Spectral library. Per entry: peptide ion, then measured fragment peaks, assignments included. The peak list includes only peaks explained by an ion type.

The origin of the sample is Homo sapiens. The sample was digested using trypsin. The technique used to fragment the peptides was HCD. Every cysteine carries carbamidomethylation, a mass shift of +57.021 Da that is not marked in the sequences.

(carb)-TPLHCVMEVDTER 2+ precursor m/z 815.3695
224.103 [103] b2-H2O
242.114 [66] b2
251.150 [54] internal LH
298.096 [65] internal HC
348.202 [99] internal PLH
405.209 [257] y3
492.254 [70] b4
508.232 [45] internal PLHC
520.236 [76] y4
607.302 [47] internal PLHCV
619.301 [119] y5
638.275 [824] y10(2+)
652.286 [40] b5
694.816 [112] y11(2+)
734.335 [69] y12-H2O(2+)
743.343 [999] y12(2+)
748.347 [112] y6
806.857 [335] p-NH3(2+)
879.386 [293] y7
978.454 [302] y8
1138.484 [708] y9
1275.543 [299] y10
1388.629 [84] y11
Match probability: 0.99

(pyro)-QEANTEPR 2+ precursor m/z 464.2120
102.055 [59] imm. E
112.087 [54] imm. R-NH3
158.093 [53] y1-NH3
175.119 [310] y1
186.087 [121] internal AN
198.087 [33] internal NT-H2O
213.087 [139] a2
216.097 [44] internal NT
241.081 [196] b2
255.145 [135] y2-NH3
272.171 [999] y2
284.124 [34] a3
299.651 [63] y5-H2O(2+)
300.145 [112] y5-NH3(2+)
312.118 [57] b3
335.662 [51] y6-NH3(2+)
383.202 [54] y3-H2O
401.214 [242] y3
484.250 [37] y4-H2O
502.261 [260] y4
509.197 [69] b5-H2O
527.208 [37] b5
598.292 [81] y5-H2O
599.278 [169] y5-NH3
616.303 [175] y5
670.315 [102] y6-NH3
687.338 [72] y6
Match probability: 0.99

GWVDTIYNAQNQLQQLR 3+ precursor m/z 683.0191
136.076 [196] imm. Y
158.094 [44] y1-NH3
159.092 [109] imm. W
175.120 [229] y1
187.145 [60] internal TI-CO
200.104 [45] internal AQ
215.139 [40] internal TI
216.114 [468] a2
217.083 [65] internal DT
243.110 [77] internal QN
244.109 [999] b2
278.115 [134] internal YN
288.204 [164] y2
298.139 [72] internal VDT-H2O
312.156 [122] internal DTI-H2O
314.147 [46] internal NAQ
316.152 [111] internal VDT
330.168 [67] internal DTI
343.178 [82] b3
349.153 [87] internal YNA
416.263 [296] y3
527.298 [68] y4-NH3
544.323 [632] y4
559.256 [55] b5
654.329 [74] b6-H2O
657.407 [520] y5
672.337 [60] b6
768.442 [62] y6-NH3
785.466 [244] y6
882.484 [98] y7-NH3
899.510 [488] y7
1010.544 [99] y8-NH3
1027.569 [207] y8
1081.583 [58] y9-NH3
1098.609 [164] y9
1195.633 [55] y10-NH3
1212.651 [155] y10
1375.712 [98] y11
Match probability: 0.99